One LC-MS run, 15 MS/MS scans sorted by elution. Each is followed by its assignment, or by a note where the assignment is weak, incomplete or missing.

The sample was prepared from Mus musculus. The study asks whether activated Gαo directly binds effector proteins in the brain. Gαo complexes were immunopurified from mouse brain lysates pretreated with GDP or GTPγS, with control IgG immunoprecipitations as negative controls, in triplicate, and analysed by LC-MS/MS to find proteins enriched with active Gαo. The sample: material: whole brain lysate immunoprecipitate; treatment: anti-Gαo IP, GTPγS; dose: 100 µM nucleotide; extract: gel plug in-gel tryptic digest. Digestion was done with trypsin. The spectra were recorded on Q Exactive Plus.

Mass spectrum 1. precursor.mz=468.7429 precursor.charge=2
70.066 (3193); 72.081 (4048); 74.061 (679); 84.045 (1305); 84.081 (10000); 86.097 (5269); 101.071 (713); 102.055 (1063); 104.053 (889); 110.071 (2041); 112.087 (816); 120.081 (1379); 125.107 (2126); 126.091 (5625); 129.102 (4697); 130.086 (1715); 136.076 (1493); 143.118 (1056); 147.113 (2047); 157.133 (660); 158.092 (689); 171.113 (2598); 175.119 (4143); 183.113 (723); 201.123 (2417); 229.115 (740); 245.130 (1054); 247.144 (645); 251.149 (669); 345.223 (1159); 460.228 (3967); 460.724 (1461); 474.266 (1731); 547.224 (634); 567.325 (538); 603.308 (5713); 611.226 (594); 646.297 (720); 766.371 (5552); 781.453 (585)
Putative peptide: (+42.01)-KYEEVAR
Match probability: 0.90
Peak assignments:
70.066 (3193) <?>; 72.081 (4048) <immonium V>; 74.061 (679) <?>; 84.045 (1305) <immonium E-18>; 84.081 (10000) <immonium K-17>; 86.097 (5269) <?>; 101.071 (713) <?>; 102.055 (1063) <immonium E>; 104.053 (889) <?>; 110.071 (2041) <?>; 112.087 (816) <immonium R-17>; 120.081 (1379) <?>; 125.107 (2126) <?>; 126.091 (5625) <?>; 129.102 (4697) <?>; 130.086 (1715) <?>; 136.076 (1493) <immonium Y>; 143.118 (1056) <a1>; 147.113 (2047) <?>; 157.133 (660) <?>; 158.092 (689) <y1-17>; 171.113 (2598) <b1>; 175.119 (4143) <y1>; 183.113 (723) <?>; 201.123 (2417) <?>; 229.115 (740) <?>; 245.130 (1054) <?>; 247.144 (645) <?>; 251.149 (669) <?>; 345.223 (1159) <y3>; 460.228 (3967) <prec-17^2>; 460.724 (1461) <?>; 474.266 (1731) <y4>; 547.224 (634) <?>; 567.325 (538) <?>; 603.308 (5713) <y5>; 611.226 (594) <?>; 646.297 (720) <?>; 766.371 (5552) <y6>; 781.453 (585) <?>

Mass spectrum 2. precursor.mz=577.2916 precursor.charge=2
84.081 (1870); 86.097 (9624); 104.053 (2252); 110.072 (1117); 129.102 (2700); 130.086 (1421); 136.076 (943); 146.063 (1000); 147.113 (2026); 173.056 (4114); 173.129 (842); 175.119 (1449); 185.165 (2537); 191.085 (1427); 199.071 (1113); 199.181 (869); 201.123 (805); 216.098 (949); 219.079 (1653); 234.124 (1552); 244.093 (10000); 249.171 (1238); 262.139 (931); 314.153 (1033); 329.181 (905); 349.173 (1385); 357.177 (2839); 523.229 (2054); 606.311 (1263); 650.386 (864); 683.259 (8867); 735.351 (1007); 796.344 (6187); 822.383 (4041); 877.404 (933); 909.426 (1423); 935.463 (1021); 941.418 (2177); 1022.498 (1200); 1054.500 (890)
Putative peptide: VLDNAIETEK plus a sodium ion in place of a proton (+21.982 Da), site not determined
Match probability: 0.40
Runners-up: anything else (confidence 0.60)
Peak assignments:
84.081 (1870) <immonium K-17>; 86.097 (9624) <immonium L/I>; 104.053 (2252) <?>; 110.072 (1117) <?>; 129.102 (2700) <y1-18>; 130.086 (1421) <y1-17>; 136.076 (943) <?>; 146.063 (1000) <?>; 147.113 (2026) <y1>; 173.056 (4114) <?>; 173.129 (842) <?>; 175.119 (1449) <?>; 185.165 (2537) <a2>; 191.085 (1427) <?>; 199.071 (1113) <?>; 199.181 (869) <?>; 201.123 (805) <?>; 216.098 (949) <?>; 219.079 (1653) <?>; 234.124 (1552) <?>; 244.093 (10000) <?>; 249.171 (1238) <?>; 262.139 (931) <?>; 314.153 (1033) <?>; 329.181 (905) <?>; 349.173 (1385) <?>; 357.177 (2839) <?>; 523.229 (2054) <?>; 606.311 (1263) <?>; 650.386 (864) <?>; 683.259 (8867) <?>; 735.351 (1007) <?>; 796.344 (6187) <?>; 822.383 (4041) <?>; 877.404 (933) <?>; 909.426 (1423) <?>; 935.463 (1021) <?>; 941.418 (2177) <y8>; 1022.498 (1200) <?>; 1054.500 (890) <y9>

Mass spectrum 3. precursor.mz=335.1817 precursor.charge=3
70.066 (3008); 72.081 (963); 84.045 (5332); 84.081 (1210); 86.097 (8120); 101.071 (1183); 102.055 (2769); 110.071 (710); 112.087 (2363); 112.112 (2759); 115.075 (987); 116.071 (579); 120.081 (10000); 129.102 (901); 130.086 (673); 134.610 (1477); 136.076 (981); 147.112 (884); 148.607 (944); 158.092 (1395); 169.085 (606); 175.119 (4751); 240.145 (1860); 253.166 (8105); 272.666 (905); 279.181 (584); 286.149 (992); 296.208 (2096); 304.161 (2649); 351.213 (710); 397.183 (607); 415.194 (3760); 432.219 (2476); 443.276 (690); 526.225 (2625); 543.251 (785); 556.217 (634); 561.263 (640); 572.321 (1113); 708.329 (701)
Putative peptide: (+26.02)-LRFEQER
Match probability: 0.90
Peak assignments:
70.066 (3008) <?>; 72.081 (963) <?>; 84.045 (5332) <immonium E-18>; 84.081 (1210) <?>; 86.097 (8120) <immonium L/I>; 101.071 (1183) <immonium Q>; 102.055 (2769) <immonium E>; 110.071 (710) <?>; 112.087 (2363) <immonium R-17>; 112.112 (2759) <a1>; 115.075 (987) <?>; 116.071 (579) <?>; 120.081 (10000) <immonium F>; 129.102 (901) <?>; 130.086 (673) <?>; 134.610 (1477) <?>; 136.076 (981) <?>; 147.112 (884) <?>; 148.607 (944) <b2^2>; 158.092 (1395) <y1-17>; 169.085 (606) <?>; 175.119 (4751) <y1>; 240.145 (1860) <?>; 253.166 (8105) <?>; 272.666 (905) <?>; 279.181 (584) <b2-17>; 286.149 (992) <y2-18>; 296.208 (2096) <b2>; 304.161 (2649) <y2>; 351.213 (710) <?>; 397.183 (607) <?>; 415.194 (3760) <y3-17>; 432.219 (2476) <y3>; 443.276 (690) <b3>; 526.225 (2625) <?>; 543.251 (785) <y4-18>; 556.217 (634) <?>; 561.263 (640) <y4>; 572.321 (1113) <b4>; 708.329 (701) <y5>

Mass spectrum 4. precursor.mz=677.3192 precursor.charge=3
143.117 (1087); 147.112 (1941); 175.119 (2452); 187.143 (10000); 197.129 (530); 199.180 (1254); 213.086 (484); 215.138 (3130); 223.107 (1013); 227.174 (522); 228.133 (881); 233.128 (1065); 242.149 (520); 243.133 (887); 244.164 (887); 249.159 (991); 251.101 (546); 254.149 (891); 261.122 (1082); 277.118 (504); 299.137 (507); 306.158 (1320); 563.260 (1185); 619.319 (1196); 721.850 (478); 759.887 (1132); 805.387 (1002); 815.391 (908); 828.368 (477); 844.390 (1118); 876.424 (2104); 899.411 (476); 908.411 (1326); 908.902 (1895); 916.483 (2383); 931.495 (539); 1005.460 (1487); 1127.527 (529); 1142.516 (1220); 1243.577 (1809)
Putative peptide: TLEDEAKTHEAQ(+0.98)IQEMR
Match probability: 0.95
Peak assignments:
143.117 (1087) <?>; 147.112 (1941) <?>; 175.119 (2452) <y1>; 187.143 (10000) <a2>; 197.129 (530) <b2-18>; 199.180 (1254) <?>; 213.086 (484) <?>; 215.138 (3130) <b2>; 223.107 (1013) <?>; 227.174 (522) <?>; 228.133 (881) <?>; 233.128 (1065) <?>; 242.149 (520) <int IQ>; 243.133 (887) <int LE>; 244.164 (887) <?>; 249.159 (991) <?>; 251.101 (546) <?>; 254.149 (891) <?>; 261.122 (1082) <?>; 277.118 (504) <?>; 299.137 (507) <?>; 306.158 (1320) <y2>; 563.260 (1185) <y4>; 619.319 (1196) <?>; 721.850 (478) <y12^2>; 759.887 (1132) <?>; 805.387 (1002) <y6>; 815.391 (908) <?>; 828.368 (477) <?>; 844.390 (1118) <?>; 876.424 (2104) <y7>; 899.411 (476) <y15-18^2>; 908.411 (1326) <y15^2>; 908.902 (1895) <?>; 916.483 (2383) <?>; 931.495 (539) <?>; 1005.460 (1487) <y8>; 1127.527 (529) <?>; 1142.516 (1220) <y9>; 1243.577 (1809) <y10>

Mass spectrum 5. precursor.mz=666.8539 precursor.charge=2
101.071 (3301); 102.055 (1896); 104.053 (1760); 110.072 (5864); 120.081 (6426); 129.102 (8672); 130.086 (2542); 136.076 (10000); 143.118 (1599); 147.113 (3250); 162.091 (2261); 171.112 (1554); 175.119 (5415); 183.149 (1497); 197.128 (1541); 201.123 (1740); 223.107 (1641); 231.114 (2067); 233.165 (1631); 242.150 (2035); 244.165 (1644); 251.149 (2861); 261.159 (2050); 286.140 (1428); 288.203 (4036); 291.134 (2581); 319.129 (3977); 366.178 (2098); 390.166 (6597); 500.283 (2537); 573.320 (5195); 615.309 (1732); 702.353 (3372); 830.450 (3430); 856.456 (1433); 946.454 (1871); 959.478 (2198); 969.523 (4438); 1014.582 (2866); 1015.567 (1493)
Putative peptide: (+26.02)-YEALKEPMVAR
Match probability: 0.85
Runners-up: anything else (confidence 0.15)
Peak assignments:
101.071 (3301) <?>; 102.055 (1896) <immonium E>; 104.053 (1760) <immonium M>; 110.072 (5864) <?>; 120.081 (6426) <?>; 129.102 (8672) <?>; 130.086 (2542) <?>; 136.076 (10000) <immonium Y>; 143.118 (1599) <?>; 147.113 (3250) <?>; 162.091 (2261) <a1>; 171.112 (1554) <?>; 175.119 (5415) <y1>; 183.149 (1497) <?>; 197.128 (1541) <?>; 201.123 (1740) <?>; 223.107 (1641) <?>; 231.114 (2067) <?>; 233.165 (1631) <?>; 242.150 (2035) <?>; 244.165 (1644) <?>; 251.149 (2861) <?>; 261.159 (2050) <?>; 286.140 (1428) <?>; 288.203 (4036) <?>; 291.134 (2581) <a2>; 319.129 (3977) <b2>; 366.178 (2098) <?>; 390.166 (6597) <b3>; 500.283 (2537) <?>; 573.320 (5195) <y5>; 615.309 (1732) <?>; 702.353 (3372) <y6>; 830.450 (3430) <y7>; 856.456 (1433) <?>; 946.454 (1871) <?>; 959.478 (2198) <?>; 969.523 (4438) <?>; 1014.582 (2866) <y9>; 1015.567 (1493) <?>

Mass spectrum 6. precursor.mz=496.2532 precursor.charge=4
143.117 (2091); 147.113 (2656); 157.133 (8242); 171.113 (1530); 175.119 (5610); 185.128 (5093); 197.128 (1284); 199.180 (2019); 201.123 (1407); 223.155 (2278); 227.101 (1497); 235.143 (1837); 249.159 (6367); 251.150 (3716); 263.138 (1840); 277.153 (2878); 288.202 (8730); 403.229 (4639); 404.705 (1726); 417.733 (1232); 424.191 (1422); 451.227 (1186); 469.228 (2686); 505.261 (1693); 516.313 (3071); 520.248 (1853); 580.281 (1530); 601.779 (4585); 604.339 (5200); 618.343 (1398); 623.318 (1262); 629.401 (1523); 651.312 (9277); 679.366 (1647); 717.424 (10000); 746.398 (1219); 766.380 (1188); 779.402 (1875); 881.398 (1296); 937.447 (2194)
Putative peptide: unidentified

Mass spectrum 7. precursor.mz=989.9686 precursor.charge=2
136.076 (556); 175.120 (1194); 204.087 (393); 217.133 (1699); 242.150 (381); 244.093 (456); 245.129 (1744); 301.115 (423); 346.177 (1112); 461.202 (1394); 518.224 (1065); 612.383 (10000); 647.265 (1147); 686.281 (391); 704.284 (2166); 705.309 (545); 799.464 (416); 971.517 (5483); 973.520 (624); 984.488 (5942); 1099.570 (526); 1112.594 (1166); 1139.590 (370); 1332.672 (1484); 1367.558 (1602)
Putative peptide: (+26.02)-FATDGEGYKPC(+57.02)DPQVIR
Match probability: 0.85
Runners-up: anything else (confidence 0.15)
Peak assignments:
136.076 (556) <immonium Y>; 175.120 (1194) <y1>; 204.087 (393) <?>; 217.133 (1699) <a2>; 242.150 (381) <?>; 244.093 (456) <int GEG>; 245.129 (1744) <b2>; 301.115 (423) <?>; 346.177 (1112) <b3>; 461.202 (1394) <b4>; 518.224 (1065) <b5>; 612.383 (10000) <y5>; 647.265 (1147) <b6>; 686.281 (391) <b7-18>; 704.284 (2166) <b7>; 705.309 (545) <?>; 799.464 (416) <?>; 971.517 (5483) <?>; 973.520 (624) <?>; 984.488 (5942) <y8>; 1099.570 (526) <?>; 1112.594 (1166) <y9>; 1139.590 (370) <?>; 1332.672 (1484) <y11>; 1367.558 (1602) <b12>

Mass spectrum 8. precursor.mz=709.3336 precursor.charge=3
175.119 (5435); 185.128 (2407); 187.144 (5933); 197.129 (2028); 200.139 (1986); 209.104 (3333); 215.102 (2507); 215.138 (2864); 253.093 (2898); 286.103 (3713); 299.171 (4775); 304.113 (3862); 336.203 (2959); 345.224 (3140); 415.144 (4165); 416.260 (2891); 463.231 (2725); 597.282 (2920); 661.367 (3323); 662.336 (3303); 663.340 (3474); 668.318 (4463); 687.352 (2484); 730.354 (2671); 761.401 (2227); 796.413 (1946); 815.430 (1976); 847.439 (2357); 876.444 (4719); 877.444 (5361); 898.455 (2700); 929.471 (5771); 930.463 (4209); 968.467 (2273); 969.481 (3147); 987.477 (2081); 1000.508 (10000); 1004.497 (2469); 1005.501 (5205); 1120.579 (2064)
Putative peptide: (+42.01)-AEDGILENGTDAHVMDLQR
Match probability: 0.40
Runners-up: anything else (confidence 0.60)
Peak assignments:
175.119 (5435) <y1>; 185.128 (2407) <?>; 187.144 (5933) <?>; 197.129 (2028) <?>; 200.139 (1986) <?>; 209.104 (3333) <?>; 215.102 (2507) <a2>; 215.138 (2864) <?>; 253.093 (2898) <?>; 286.103 (3713) <?>; 299.171 (4775) <?>; 304.113 (3862) <?>; 336.203 (2959) <?>; 345.224 (3140) <?>; 415.144 (4165) <b4>; 416.260 (2891) <y3>; 463.231 (2725) <?>; 597.282 (2920) <?>; 661.367 (3323) <?>; 662.336 (3303) <y5>; 663.340 (3474) <?>; 668.318 (4463) <?>; 687.352 (2484) <?>; 730.354 (2671) <?>; 761.401 (2227) <y6>; 796.413 (1946) <?>; 815.430 (1976) <?>; 847.439 (2357) <?>; 876.444 (4719) <?>; 877.444 (5361) <?>; 898.455 (2700) <y7>; 929.471 (5771) <?>; 930.463 (4209) <?>; 968.467 (2273) <?>; 969.481 (3147) <y8>; 987.477 (2081) <?>; 1000.508 (10000) <?>; 1004.497 (2469) <?>; 1005.501 (5205) <?>; 1120.579 (2064) <?>

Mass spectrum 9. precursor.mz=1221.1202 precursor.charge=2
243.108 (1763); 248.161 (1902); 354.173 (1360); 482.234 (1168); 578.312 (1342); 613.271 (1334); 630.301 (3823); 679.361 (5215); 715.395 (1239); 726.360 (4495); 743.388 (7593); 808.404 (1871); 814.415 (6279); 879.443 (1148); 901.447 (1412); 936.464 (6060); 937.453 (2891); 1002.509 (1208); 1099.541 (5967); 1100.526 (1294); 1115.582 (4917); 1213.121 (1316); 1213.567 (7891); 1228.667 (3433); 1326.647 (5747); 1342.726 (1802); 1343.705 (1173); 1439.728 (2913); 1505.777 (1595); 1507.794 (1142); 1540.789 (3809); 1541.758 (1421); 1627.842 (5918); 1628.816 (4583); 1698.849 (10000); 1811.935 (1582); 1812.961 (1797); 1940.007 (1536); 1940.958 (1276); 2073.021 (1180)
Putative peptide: unknown

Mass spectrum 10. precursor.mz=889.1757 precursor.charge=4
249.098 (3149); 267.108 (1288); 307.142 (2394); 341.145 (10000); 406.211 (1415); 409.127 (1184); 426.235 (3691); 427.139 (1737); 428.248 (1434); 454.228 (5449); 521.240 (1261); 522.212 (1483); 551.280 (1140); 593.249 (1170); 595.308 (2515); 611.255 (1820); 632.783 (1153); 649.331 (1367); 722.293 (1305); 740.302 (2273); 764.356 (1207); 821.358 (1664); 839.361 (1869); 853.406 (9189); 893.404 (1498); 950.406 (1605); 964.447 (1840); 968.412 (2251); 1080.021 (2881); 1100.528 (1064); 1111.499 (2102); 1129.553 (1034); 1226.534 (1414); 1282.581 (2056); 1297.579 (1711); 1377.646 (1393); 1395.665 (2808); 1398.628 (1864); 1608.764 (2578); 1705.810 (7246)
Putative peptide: (+42.01)-SHC(+57.02)IAEVEKDAIPENLPPLTADFAEDKDVC(+57.02)K
Match probability: 0.90
Peak assignments:
249.098 (3149) <b2-18>; 267.108 (1288) <b2>; 307.142 (2394) <y2>; 341.145 (10000) <int PEN>; 406.211 (1415) <y3>; 409.127 (1184) <b3-18>; 426.235 (3691) <?>; 427.139 (1737) <b3>; 428.248 (1434) <int KDAI>; 454.228 (5449) <int IPEN>; 521.240 (1261) <y4>; 522.212 (1483) <b4-18>; 551.280 (1140) <int PENLP>; 593.249 (1170) <b5-18>; 595.308 (2515) <int PPLTAD>; 611.255 (1820) <b5>; 632.783 (1153) <b11-18^2>; 649.331 (1367) <y5>; 722.293 (1305) <b6-18>; 740.302 (2273) <b6>; 764.356 (1207) <y6>; 821.358 (1664) <b7-18>; 839.361 (1869) <b7>; 853.406 (9189) <y15^2>; 893.404 (1498) <y7>; 950.406 (1605) <b8-18>; 964.447 (1840) <y8>; 968.412 (2251) <b8>; 1080.021 (2881) <y19^2>; 1100.528 (1064) <?>; 1111.499 (2102) <y9>; 1129.553 (1034) <?>; 1226.534 (1414) <y10>; 1282.581 (2056) <b11>; 1297.579 (1711) <y11>; 1377.646 (1393) <b12-18>; 1395.665 (2808) <b12>; 1398.628 (1864) <y12>; 1608.764 (2578) <y14>; 1705.810 (7246) <y15>

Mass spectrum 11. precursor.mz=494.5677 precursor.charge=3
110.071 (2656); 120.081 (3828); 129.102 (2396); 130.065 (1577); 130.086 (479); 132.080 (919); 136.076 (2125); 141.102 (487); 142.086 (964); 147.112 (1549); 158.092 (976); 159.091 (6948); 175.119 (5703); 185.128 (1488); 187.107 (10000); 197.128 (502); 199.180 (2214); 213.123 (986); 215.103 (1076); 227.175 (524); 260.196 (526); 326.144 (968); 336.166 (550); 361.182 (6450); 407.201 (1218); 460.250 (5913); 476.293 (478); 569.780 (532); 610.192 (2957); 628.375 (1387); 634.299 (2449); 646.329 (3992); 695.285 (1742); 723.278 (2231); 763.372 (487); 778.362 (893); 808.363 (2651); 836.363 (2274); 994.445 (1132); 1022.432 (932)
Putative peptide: DVEDEILWVGER plus a sodium ion in place of a proton (+21.982 Da), site not determined
Match probability: 0.90
Peak assignments:
110.071 (2656) <?>; 120.081 (3828) <?>; 129.102 (2396) <?>; 130.065 (1577) <?>; 130.086 (479) <?>; 132.080 (919) <?>; 136.076 (2125) <?>; 141.102 (487) <?>; 142.086 (964) <?>; 147.112 (1549) <?>; 158.092 (976) <y1-17>; 159.091 (6948) <immonium W>; 175.119 (5703) <y1>; 185.128 (1488) <?>; 187.107 (10000) <a2>; 197.128 (502) <?>; 199.180 (2214) <int IL-28>; 213.123 (986) <?>; 215.103 (1076) <b2>; 227.175 (524) <int IL>; 260.196 (526) <?>; 326.144 (968) <?>; 336.166 (550) <?>; 361.182 (6450) <y3>; 407.201 (1218) <?>; 460.250 (5913) <y4>; 476.293 (478) <?>; 569.780 (532) <y9^2>; 610.192 (2957) <b5>; 628.375 (1387) <?>; 634.299 (2449) <y10^2>; 646.329 (3992) <y5>; 695.285 (1742) <a6>; 723.278 (2231) <b6>; 763.372 (487) <?>; 778.362 (893) <?>; 808.363 (2651) <a7>; 836.363 (2274) <b7>; 994.445 (1132) <a8>; 1022.432 (932) <b8>

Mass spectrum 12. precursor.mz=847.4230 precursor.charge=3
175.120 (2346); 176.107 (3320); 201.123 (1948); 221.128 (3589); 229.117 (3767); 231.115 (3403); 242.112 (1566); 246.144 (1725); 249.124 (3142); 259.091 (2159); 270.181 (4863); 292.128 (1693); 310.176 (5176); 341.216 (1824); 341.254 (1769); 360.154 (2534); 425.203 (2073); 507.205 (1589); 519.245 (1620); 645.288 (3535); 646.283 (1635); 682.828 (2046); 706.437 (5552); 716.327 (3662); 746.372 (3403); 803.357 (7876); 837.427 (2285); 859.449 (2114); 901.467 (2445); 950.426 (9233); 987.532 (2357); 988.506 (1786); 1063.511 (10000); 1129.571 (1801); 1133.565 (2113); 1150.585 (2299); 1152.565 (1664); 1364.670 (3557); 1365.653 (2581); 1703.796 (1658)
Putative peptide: VGLVEW(+15.99)HPTTNNILFSAGYDYK
Match probability: 0.35
Runners-up: anything else (confidence 0.65)
Peak assignments:
175.120 (2346) <?>; 176.107 (3320) <?>; 201.123 (1948) <int VE-28>; 221.128 (3589) <?>; 229.117 (3767) <int VE>; 231.115 (3403) <?>; 242.112 (1566) <?>; 246.144 (1725) <?>; 249.124 (3142) <?>; 259.091 (2159) <?>; 270.181 (4863) <b3>; 292.128 (1693) <int AGY>; 310.176 (5176) <y2>; 341.216 (1824) <int NIL>; 341.254 (1769) <?>; 360.154 (2534) <?>; 425.203 (2073) <y3>; 507.205 (1589) <?>; 519.245 (1620) <?>; 645.288 (3535) <y5>; 646.283 (1635) <?>; 682.828 (2046) <b12^2>; 706.437 (5552) <?>; 716.327 (3662) <y6>; 746.372 (3403) <?>; 803.357 (7876) <y7>; 837.427 (2285) <b7>; 859.449 (2114) <?>; 901.467 (2445) <?>; 950.426 (9233) <y8>; 987.532 (2357) <?>; 988.506 (1786) <?>; 1063.511 (10000) <y9>; 1129.571 (1801) <?>; 1133.565 (2113) <?>; 1150.585 (2299) <?>; 1152.565 (1664) <?>; 1364.670 (3557) <b12>; 1365.653 (2581) <?>; 1703.796 (1658) <?>

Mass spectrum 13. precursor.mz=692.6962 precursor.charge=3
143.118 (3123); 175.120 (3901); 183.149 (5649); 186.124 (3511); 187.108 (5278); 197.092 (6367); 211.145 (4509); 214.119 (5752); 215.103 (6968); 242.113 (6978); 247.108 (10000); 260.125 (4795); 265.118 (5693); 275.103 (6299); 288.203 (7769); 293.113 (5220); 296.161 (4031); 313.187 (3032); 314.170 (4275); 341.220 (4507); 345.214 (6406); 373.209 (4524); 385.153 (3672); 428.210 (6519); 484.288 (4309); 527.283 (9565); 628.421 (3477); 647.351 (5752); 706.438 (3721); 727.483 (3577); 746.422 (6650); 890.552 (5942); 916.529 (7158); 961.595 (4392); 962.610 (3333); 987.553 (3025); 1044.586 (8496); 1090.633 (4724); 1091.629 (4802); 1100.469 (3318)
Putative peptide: (+26.02)-TSVNVVGDSFGAGIVYHLSK
Match probability: 0.90
Peak assignments:
143.118 (3123) <?>; 175.120 (3901) <?>; 183.149 (5649) <?>; 186.124 (3511) <?>; 187.108 (5278) <a2>; 197.092 (6367) <b2-18>; 211.145 (4509) <?>; 214.119 (5752) <?>; 215.103 (6968) <b2>; 242.113 (6978) <?>; 247.108 (10000) <?>; 260.125 (4795) <?>; 265.118 (5693) <?>; 275.103 (6299) <?>; 288.203 (7769) <?>; 293.113 (5220) <?>; 296.161 (4031) <b3-18>; 313.187 (3032) <int VNV>; 314.170 (4275) <b3>; 341.220 (4507) <int AGIV>; 345.214 (6406) <?>; 373.209 (4524) <?>; 385.153 (3672) <?>; 428.210 (6519) <b4>; 484.288 (4309) <y4>; 527.283 (9565) <b5>; 628.421 (3477) <?>; 647.351 (5752) <y5>; 706.438 (3721) <?>; 727.483 (3577) <?>; 746.422 (6650) <y6>; 890.552 (5942) <?>; 916.529 (7158) <y8>; 961.595 (4392) <?>; 962.610 (3333) <?>; 987.553 (3025) <y9>; 1044.586 (8496) <y10>; 1090.633 (4724) <?>; 1091.629 (4802) <?>; 1100.469 (3318) <?>

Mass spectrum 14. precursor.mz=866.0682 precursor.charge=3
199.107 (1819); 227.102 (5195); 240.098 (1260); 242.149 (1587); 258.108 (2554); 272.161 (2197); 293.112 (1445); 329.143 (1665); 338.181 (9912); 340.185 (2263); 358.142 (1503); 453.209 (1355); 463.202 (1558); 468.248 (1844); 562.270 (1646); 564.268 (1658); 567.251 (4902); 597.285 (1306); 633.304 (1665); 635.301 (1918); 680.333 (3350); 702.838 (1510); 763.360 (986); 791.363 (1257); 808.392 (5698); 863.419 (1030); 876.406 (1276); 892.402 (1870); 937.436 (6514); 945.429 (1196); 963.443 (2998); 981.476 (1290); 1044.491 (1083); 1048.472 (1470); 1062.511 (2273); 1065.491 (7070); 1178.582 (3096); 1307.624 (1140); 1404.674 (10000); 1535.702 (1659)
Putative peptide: no confident match

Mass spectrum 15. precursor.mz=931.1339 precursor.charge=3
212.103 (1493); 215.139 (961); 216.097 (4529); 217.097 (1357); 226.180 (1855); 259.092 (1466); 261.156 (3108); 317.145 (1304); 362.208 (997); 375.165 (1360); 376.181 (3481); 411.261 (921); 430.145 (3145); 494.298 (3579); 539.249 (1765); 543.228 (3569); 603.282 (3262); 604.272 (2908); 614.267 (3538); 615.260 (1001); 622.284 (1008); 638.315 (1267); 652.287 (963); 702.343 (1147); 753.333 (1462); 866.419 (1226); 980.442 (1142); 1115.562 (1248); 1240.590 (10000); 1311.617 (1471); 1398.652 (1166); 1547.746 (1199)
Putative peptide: SQTTGFPSLITIFSAPNYLDVYN(+0.98)NK
Match probability: 0.95
Runners-up: SQTTGFPSLITIFSAPNYLDVYNN(+0.98)K (confidence 0.05)
Same sequence; the site is what is uncertain.
Peak assignments, assuming the first:
212.103 (1493) <int PN>; 215.139 (961) <int IT>; 216.097 (4529) <b2>; 217.097 (1357) <?>; 226.180 (1855) <?>; 259.092 (1466) <?>; 261.156 (3108) <y2>; 317.145 (1304) <b3>; 362.208 (997) <int TIF>; 375.165 (1360) <int PNY>; 376.181 (3481) <y3>; 411.261 (921) <int PSLI>; 430.145 (3145) <?>; 494.298 (3579) <?>; 539.249 (1765) <y4>; 543.228 (3569) <?>; 603.282 (3262) <?>; 604.272 (2908) <b6-18>; 614.267 (3538) <?>; 615.260 (1001) <?>; 622.284 (1008) <b6>; 638.315 (1267) <y5>; 652.287 (963) <?>; 702.343 (1147) <int PNYLDV>; 753.333 (1462) <y6>; 866.419 (1226) <y7>; 980.442 (1142) <?>; 1115.562 (1248) <b11-18>; 1240.590 (10000) <y10>; 1311.617 (1471) <y11>; 1398.652 (1166) <y12>; 1547.746 (1199) <?>